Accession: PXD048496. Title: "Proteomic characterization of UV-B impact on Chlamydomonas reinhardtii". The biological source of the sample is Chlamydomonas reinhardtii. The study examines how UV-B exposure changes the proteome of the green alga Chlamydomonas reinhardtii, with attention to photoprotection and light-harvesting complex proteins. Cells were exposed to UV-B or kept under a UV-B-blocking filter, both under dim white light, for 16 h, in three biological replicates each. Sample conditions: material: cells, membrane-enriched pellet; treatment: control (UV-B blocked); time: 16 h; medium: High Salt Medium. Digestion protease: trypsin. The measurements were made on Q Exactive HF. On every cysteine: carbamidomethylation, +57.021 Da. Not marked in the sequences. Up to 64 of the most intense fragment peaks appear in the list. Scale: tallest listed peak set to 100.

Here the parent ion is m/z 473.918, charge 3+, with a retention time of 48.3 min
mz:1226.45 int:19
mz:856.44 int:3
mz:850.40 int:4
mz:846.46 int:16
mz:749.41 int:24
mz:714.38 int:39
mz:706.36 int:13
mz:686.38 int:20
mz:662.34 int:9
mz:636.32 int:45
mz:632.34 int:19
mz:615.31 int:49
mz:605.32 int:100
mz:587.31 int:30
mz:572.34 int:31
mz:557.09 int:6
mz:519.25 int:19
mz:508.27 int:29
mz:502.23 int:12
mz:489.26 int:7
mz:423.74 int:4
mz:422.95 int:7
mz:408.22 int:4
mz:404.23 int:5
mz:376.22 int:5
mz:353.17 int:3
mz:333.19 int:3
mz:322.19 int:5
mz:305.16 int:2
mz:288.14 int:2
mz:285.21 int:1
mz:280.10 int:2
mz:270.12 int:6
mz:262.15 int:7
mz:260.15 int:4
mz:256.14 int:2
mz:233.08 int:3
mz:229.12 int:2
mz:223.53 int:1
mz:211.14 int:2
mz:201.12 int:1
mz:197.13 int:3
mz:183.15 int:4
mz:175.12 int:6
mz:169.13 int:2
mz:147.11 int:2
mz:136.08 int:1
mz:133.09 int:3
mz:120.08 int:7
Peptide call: TDRELVTPWFR [near certain]
Calculated monoisotopic mass: 1418.7306 Da; Cleavages seen: 7 of 10; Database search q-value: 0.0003; Taxon: Chlamydomonas reinhardtii
Assigned peaks: Imm-F at 120.08, y1 at 175.12, VT internal at 201.12, y2-NH3 at 305.16, y2 at 322.19, b7^2 at 408.22, b4 at 502.23, y3 at 508.27, y4-H2O at 587.31, y4 at 605.32, b5 at 615.31, b6 at 714.38